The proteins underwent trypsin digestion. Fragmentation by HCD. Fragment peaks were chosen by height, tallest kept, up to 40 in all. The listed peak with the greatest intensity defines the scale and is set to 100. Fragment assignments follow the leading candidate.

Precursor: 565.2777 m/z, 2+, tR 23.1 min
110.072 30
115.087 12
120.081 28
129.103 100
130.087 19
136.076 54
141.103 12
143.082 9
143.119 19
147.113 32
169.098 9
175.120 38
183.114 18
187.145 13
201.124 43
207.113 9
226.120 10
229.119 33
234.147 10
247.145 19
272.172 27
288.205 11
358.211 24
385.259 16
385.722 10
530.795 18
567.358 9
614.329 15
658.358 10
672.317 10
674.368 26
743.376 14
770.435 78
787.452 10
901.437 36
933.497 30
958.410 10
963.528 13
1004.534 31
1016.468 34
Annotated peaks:
  175.120 y1
  272.172 y2
  385.259 y3
  614.329 y5
  743.376 y6
  901.437 y8
  1016.468 y9
  229.119 b2
  201.124 a2
Matches:
#1 IDGTENDIPR [99%]
Precursor mass error: -0.2 ppm | Share of listed intensity explained: 27% | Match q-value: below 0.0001 | Order taken from the database: G3-T4, N6-D7